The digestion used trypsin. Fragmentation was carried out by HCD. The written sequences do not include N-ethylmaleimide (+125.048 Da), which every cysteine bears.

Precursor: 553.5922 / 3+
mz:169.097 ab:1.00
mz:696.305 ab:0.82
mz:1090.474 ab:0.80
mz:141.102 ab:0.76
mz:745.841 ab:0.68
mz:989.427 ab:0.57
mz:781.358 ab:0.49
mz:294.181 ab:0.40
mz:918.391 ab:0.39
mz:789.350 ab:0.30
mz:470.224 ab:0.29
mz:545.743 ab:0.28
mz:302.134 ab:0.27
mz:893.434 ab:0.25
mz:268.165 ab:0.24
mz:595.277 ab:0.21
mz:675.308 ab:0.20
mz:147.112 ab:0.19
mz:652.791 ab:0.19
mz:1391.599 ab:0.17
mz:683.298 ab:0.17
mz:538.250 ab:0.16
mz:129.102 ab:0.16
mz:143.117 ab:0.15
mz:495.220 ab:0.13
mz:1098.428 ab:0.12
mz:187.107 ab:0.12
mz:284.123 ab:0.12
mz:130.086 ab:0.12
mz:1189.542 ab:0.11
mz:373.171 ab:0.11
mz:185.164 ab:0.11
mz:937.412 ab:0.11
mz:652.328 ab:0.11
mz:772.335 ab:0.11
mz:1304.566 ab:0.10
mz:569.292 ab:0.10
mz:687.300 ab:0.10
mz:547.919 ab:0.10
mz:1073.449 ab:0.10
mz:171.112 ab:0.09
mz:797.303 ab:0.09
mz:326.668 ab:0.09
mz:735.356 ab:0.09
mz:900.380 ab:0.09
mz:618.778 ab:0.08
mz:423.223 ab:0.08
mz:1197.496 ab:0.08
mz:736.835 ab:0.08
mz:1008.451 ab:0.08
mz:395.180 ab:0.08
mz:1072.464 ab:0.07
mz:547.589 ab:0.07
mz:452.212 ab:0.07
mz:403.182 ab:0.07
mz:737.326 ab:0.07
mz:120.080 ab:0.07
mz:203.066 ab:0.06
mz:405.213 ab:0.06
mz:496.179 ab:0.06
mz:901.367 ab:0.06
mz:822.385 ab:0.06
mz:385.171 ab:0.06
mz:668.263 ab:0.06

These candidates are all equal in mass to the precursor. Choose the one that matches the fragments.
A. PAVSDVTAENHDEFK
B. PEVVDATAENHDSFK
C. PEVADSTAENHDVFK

Candidate A, PAVSDVTAENHDEFK. The matched b and y ions number 26 for A, 4 for B and 5 for C.

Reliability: very high
Fragment ions: 120.080 F immonium | 129.102 y1-H2O | 130.086 y1-NH3 | 141.102 a2 | 143.117 internal AV-CO | 147.112 y1 | 169.097 b2 | 171.112 internal AV | 187.107 internal VS | 203.066 internal SD | 268.165 b3 | 284.123 internal VSD-H2O | 294.181 y2 | 302.134 internal VSD | 373.171 internal AVSD | 395.180 y6²⁺ | 403.182 internal SDVT | 405.213 y3-H2O | 423.223 y3 | 452.212 b5-H2O | 470.224 b5 | 495.220 y8²⁺ | 496.179 internal ENHD | 538.250 y4 | 545.743 y9²⁺ | 547.589 parent-H2O³⁺ | 547.919 parent-NH3³⁺ | 569.292 b6 | 595.277 y10²⁺ | 618.778 b12²⁺ | 652.328 b7-H2O | 652.791 y11²⁺ | 675.308 y5 | 683.298 b13²⁺ | 687.300 y12-H2O²⁺ | 696.305 y12²⁺ | 736.835 y13-H2O²⁺ | 737.326 y13-NH3²⁺ | 745.841 y13²⁺ | 781.358 y14²⁺ | 789.350 y6 | 900.380 y7-H2O | 901.367 y7-NH3 | 918.391 y7 | 989.427 y8 | 1072.464 y9-H2O | 1073.449 y9-NH3 | 1090.474 y9 | 1189.542 y10 | 1304.566 y11 | 1391.599 y12